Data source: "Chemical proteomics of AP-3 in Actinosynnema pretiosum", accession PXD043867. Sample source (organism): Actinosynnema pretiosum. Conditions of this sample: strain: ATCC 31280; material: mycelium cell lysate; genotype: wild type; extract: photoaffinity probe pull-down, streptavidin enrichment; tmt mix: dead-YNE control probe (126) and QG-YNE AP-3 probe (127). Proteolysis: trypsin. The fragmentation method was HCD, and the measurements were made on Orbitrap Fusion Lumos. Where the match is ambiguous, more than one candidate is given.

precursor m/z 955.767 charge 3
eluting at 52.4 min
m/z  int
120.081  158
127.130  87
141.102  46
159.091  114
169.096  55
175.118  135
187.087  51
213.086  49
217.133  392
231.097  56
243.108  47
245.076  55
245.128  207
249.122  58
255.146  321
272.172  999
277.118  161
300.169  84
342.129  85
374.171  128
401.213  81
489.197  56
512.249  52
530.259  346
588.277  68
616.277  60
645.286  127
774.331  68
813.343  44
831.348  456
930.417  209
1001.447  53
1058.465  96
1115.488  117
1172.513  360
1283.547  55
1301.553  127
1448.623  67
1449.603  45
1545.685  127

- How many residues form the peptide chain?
  26 amino acid residues.

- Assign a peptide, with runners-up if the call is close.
  WIETEFENSIAPFEGGGAVGEDEEPR - near certain

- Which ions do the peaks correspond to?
  120.081 = immonium F; 141.102 = internal AP-CO; 159.091 = immonium W; 169.096 = internal AP; 175.118 = y1; 213.086 = internal ET-H2O; 217.133 = internal PF-CO; 231.097 = internal ET; 243.108 = internal GGGA; 245.076 = internal ED; 245.128 = internal PF; 249.122 = internal EF-CO; 255.146 = y2-NH3; 272.172 = y2; 277.118 = internal EF; 300.169 = b2; 374.171 = internal PFE; 401.213 = y3; 512.249 = b4-H2O; 530.259 = b4; 645.286 = y5; 774.331 = y6; 813.343 = y7-H2O; 831.348 = y7; 930.417 = y8; 1001.447 = y9; 1058.465 = y10; 1115.488 = y11; 1172.513 = y12; 1283.547 = y24²⁺; 1301.553 = y13; 1448.623 = y14; 1545.685 = y15

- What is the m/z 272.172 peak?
  m/z 272.172, ion y2, the last 2 residues (PR), charge 1+.